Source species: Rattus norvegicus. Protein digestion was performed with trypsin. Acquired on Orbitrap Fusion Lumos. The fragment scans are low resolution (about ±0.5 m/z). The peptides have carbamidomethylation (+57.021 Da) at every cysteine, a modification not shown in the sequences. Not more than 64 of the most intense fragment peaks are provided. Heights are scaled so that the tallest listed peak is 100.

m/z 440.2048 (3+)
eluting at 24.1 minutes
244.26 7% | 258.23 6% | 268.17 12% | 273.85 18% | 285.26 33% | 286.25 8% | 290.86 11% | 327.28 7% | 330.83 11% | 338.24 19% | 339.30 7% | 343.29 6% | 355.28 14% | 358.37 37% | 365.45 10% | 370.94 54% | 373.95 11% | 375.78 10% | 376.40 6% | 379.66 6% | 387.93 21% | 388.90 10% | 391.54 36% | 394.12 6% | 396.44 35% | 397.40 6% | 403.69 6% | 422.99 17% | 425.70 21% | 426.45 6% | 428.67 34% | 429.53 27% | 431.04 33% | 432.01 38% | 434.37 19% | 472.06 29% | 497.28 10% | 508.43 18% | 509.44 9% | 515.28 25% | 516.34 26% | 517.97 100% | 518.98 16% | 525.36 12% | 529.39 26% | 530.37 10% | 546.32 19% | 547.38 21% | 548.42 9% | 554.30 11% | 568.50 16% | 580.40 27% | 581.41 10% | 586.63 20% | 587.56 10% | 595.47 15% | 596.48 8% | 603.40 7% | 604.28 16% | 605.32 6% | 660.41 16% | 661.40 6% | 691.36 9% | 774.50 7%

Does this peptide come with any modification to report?
No, nothing to report.

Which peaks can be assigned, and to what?
- y3, 355.28
- y4, 515.28
- y4^2, 258.23
- y6^2, 358.37
- y9^2, 517.97
- b2, 285.26
- b3, 432.01
- b5, 604.28
- b6, 691.36
- y4-H2O, 497.28
- y10^3 or b10^3, 391.54
- y10^2 or b10^2, 586.63
- p-H2O^3, 434.37
- b5 iso1, 605.32

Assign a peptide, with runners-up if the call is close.
FHFGDSLCAHK
How sure: very strong, 99%

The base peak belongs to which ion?
The m/z 517.97 peak is y9^2, meaning the last 9 residues (FGDSLCAHK), charge 2+.

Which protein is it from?
Mitochondrial-processing peptidase subunit beta (Pmpcb, Q03346), residues 258 to 268.

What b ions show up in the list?
b2, b3, b5 and b6.

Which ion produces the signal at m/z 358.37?
The signal at m/z 358.37 corresponds to y6^2, namely the last 6 residues (SLCAHK), charge 2+.